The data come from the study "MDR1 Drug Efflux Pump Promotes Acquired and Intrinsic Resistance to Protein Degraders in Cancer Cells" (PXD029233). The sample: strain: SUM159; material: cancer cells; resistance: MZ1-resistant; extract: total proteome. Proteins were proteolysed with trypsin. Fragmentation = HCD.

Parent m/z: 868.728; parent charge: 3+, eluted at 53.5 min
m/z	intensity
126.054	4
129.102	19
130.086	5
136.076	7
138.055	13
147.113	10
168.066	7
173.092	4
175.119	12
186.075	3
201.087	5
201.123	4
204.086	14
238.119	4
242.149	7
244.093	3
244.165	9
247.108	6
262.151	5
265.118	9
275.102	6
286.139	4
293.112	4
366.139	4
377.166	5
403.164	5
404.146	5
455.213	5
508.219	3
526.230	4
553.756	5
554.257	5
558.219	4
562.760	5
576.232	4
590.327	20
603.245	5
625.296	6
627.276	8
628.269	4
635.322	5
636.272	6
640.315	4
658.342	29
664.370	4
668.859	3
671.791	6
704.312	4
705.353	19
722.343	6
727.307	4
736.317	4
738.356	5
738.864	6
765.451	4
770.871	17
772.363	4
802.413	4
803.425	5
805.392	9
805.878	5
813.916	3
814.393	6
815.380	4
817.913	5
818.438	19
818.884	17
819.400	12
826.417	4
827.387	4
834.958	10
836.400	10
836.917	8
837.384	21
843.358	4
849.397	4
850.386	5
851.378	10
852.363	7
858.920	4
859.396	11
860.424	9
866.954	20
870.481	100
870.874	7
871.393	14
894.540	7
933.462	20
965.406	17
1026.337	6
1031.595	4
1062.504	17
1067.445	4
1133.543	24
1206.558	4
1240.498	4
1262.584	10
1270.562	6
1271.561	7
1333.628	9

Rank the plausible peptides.
LQQHQSM[+15.9949]PGTM[+15.9949]AEAEDLDGGTLSR (confidence 0.99)

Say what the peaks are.
175.119 (y1 +R) | 262.151 (y2 +S) | 590.327 (y6) | 705.353 (y7 +D) | 818.438 (y8 +L) | 933.462 (y9 +D) | 1062.504 (y10 +E) | 1133.543 (y11 +A) | 1262.584 (y12 +E) | 1333.628 (y13 +A) | 242.149 (b2 +LQ) | 635.322 (b5 +QHQ) | 562.760 (b10^2+) | 1271.561 (b11 +M[+15.9949]) | 636.272 (b11^2+) | 671.791 (b12^2+ +A) | 736.317 (b13^2+ +E) | 859.396 (y17-18^2+) | 805.392 (b7-64) | 851.378 (b7-18) | 852.363 (b7-17) | 553.756 (b10-18^2+) | 627.276 (b11-18^2+) | 727.307 (b13-18^2+) | 286.139 (int(LDG)) | 403.164 (int(M[+15.9949]PGT)) | 603.245 (int(PGTM[+15.9949]AE)) | 554.257 (b10-18^2+ isotope)

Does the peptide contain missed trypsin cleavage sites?
None present.

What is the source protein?
Exocyst complex component 1 (EXOC1, Q9NV70), residues 539 to 562.